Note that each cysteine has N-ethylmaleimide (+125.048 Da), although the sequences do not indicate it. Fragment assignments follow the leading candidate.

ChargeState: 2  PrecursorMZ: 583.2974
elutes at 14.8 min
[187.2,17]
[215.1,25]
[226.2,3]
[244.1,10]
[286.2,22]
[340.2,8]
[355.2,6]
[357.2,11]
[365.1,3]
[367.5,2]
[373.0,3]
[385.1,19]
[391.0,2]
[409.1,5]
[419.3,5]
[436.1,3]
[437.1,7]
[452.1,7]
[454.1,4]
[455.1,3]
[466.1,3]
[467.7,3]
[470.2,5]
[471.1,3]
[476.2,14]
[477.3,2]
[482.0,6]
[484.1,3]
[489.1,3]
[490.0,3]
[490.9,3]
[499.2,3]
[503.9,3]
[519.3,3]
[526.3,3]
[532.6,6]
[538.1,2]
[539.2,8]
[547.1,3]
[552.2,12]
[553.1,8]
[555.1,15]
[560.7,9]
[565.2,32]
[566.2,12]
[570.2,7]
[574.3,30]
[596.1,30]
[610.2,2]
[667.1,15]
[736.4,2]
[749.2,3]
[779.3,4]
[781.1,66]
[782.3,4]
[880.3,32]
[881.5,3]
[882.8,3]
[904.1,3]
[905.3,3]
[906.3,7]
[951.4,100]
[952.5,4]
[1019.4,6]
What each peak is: y3 365.1, y4 452.1, y5 539.2, y6 596.1, y7 667.1, y8 781.1, y8++ 391.0, y9 880.3, y10 951.4, y10++ 476.2, b2 215.1, b3 286.2, b4 385.1, b5 499.2, b6 570.2, b11 1019.4, b6-H2O 552.2, b7-NH3 610.2, a2 187.2, a4 357.2, precursor-H2O++ 574.3, y10 M+1 952.5
Shortlist:
1. TLAVNAGSSSMK (0.99)
Elemental formula: C47H84N14O18S
Calculated mass: 1164.5809 Da
Precursor mass error: -0.5 ppm
Explained intensity: 67%
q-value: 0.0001
Precursor neutral mass: 1164.580 Da
Order not shown by the fragments: T1-L2, S10-M11

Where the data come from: enzyme=trypsin. Acquisition details: instrument Orbitrap Fusion Lumos, fragmentation CID. Low-resolution MS/MS; allow 0.5 m/z on fragment masses.